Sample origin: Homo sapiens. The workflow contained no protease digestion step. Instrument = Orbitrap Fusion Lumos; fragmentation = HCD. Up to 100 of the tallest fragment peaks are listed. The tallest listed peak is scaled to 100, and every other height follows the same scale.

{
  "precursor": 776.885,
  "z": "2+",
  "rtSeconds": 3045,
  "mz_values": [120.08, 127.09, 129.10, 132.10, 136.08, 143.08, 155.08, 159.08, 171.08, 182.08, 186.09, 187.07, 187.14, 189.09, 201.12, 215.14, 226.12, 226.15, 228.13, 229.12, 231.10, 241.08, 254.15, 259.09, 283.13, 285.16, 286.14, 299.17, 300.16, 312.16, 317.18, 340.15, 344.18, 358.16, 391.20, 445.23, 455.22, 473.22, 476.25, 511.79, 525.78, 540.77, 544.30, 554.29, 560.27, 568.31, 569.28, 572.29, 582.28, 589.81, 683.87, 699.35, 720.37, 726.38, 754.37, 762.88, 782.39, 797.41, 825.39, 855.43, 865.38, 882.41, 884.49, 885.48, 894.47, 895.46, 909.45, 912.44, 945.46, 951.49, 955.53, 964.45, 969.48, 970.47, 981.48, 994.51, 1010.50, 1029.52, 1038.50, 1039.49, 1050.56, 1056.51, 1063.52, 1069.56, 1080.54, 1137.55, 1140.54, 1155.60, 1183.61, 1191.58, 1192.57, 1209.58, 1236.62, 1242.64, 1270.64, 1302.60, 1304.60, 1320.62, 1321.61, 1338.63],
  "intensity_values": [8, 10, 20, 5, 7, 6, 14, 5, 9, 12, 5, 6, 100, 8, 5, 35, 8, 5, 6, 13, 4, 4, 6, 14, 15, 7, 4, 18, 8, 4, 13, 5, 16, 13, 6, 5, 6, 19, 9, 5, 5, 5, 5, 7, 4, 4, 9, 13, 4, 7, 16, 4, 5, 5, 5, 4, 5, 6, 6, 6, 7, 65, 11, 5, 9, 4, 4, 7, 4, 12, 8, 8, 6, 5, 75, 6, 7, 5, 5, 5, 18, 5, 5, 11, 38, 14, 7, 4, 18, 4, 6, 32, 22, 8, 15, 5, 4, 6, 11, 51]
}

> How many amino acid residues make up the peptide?
14 residues.

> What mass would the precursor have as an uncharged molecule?
1551.755 Da, the result of (m/z minus 1.00728) times 2.

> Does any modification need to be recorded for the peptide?
No, nothing to report.

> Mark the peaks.
  187.14 a2
  981.48 y9
  882.41 y8
  1338.63 y12
  1080.54 y10
  215.14 b2
  1209.58 y11
  473.22 b4
  1183.61 b11
  344.18 b3
  283.13 y2
  1270.64 b12
  259.09 internal EE
  229.12 internal EV
  358.16 internal EEV
  572.29 b5
  182.08 y1
  884.49 b8
  1069.56 b10
  171.08 internal ST-H2O
  955.53 b9
  1242.64 a12
  964.45 y9-NH3
  189.09 internal ST
  865.38 y8-NH3
  136.08 immonium Y
  1320.62 y12-H2O
  1192.57 y11-H2O isotope
  825.39 y7
  455.22 b4-H2O
  186.09 internal AN
  340.15 internal EEV-H2O
  1063.52 y10-NH3
  544.30 a5
  540.77 y10^2+
  445.23 a4
  201.12 internal EV-CO
  1191.58 y11-H2O
  231.10 internal EE-CO
  241.08 internal EE-H2O

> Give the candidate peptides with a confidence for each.
1. TIEEVVGRANNSTY [secure]

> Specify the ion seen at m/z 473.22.
It is b4 at m/z 473.22: the first 4 residues (TIEE), charge 1+.

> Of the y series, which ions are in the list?
y1, y2, y7, y8, y9, y10, y11 and y12.